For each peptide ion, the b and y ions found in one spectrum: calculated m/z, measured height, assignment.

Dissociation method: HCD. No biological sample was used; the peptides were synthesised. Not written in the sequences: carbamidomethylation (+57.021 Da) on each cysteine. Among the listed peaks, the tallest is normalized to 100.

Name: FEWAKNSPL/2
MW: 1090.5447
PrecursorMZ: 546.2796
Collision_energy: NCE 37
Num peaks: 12
132.102 14 y1+
229.155 100 y2+
277.118 44 b2+
316.187 14 y3+
430.230 2 y4+
463.198 10 b3+
534.235 9 b4+
558.325 32 y5+
629.362 28 y6+
776.373 3 b6+
815.441 14 y7+
863.405 6 b7+

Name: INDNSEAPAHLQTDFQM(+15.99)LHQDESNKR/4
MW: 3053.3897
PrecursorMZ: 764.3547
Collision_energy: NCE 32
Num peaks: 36
175.119 49 y1+
228.134 73 b2+
303.214 4 y2+
343.161 34 b3+
457.204 6 b4+
504.289 24 y4+
507.242 43 y8++
544.236 6 b5+
563.784 17 y9++
633.331 41 y5+
637.301 10 y10++
701.331 5 y11++
715.004 40 y17+++
748.358 42 y6+
771.034 100 y19+++
774.865 35 y12++
794.713 79 y20+++
827.379 6 b15++
832.378 41 y13++
837.728 27 y21+++
841.369 10 b8+
866.738 41 y22+++
876.417 61 y7+
882.902 20 y14++
904.753 31 y23+++
943.095 54 y24+++
946.931 32 y15++
960.767 12 b25+++
981.109 23 y25+++
1003.473 41 y16++
1013.476 59 y8+
1072.003 22 y17++
1107.521 9 y18++
1126.560 13 y9+
1156.048 50 y19++
1191.566 12 y20++

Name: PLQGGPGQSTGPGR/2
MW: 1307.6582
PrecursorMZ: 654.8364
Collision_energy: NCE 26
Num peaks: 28
175.119 3 y1+
211.144 29 b2+
232.140 1 y2+
329.193 8 y3+
339.203 51 b3+
386.215 15 y4+
396.224 14 b4+
428.717 4 y9++
453.246 12 b5+
457.228 4 y10++
485.739 3 y11++
487.262 9 y5+
549.768 66 y12++
574.294 23 y6+
606.310 21 y13++
607.320 1 b7+
702.353 5 y7+
735.378 6 b8+
759.374 5 y8+
822.410 3 b9+
856.427 49 y9+
913.449 29 y10+
923.458 3 b10+
970.470 100 y11+
980.480 3 b11+
1098.529 46 y12+
1134.554 1 b13+
1211.613 5 y13+

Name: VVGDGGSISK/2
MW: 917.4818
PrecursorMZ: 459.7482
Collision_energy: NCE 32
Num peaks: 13
147.113 2 y1+
199.144 21 b2+
234.145 10 y2+
256.166 1 b3+
347.229 4 y3+
371.193 1 b4+
410.214 1 y9++
434.261 2 y4+
491.282 3 y5+
548.304 19 y6+
663.331 6 y7+
720.352 100 y8+
819.421 18 y9+

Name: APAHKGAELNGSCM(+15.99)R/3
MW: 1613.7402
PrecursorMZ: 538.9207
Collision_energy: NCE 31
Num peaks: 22
169.097 36 b2+
240.134 11 b3+
313.623 7 y5++
317.177 7 b7++
370.644 16 y6++
381.698 16 b8++
438.240 39 b9++
482.185 26 y3+
495.262 16 b10++
505.288 8 b5+
569.217 29 y4+
619.784 26 y11++
626.238 100 y5+
688.314 33 y12++
723.832 51 y13++
740.281 72 y6+
762.389 31 b8+
772.359 28 y14++
853.365 17 y7+
875.473 15 b9+
1110.467 14 y10+
1238.562 6 y11+

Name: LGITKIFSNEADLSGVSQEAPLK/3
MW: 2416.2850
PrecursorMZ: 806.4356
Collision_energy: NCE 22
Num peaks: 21
147.113 19 y1+
357.250 71 y3+
385.245 12 b4+
428.287 28 y4+
552.308 13 b10++
564.817 10 y11++
587.827 13 b11++
645.340 84 b12++
685.388 12 y6+
701.882 30 b13++
745.398 25 b14++
772.420 100 y7+
773.909 22 b15++
823.443 23 b16++
866.959 13 b17++
928.510 94 y9+
995.510 36 b19++
1015.542 82 y10+
1031.029 37 b20++
1079.555 18 b21++
1289.674 26 b12+

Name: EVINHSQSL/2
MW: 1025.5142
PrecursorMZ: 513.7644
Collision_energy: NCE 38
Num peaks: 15
110.071 52 immonium H
132.102 100 y1+
219.134 93 y2+
229.118 40 b2+
342.202 2 b3+
343.167 1 y6++
456.245 3 b4+
571.283 27 y5+
593.304 10 b5+
680.336 16 b6+
685.326 18 y6+
798.410 17 y7+
808.395 4 b7+
895.427 3 b8+
897.479 1 y8+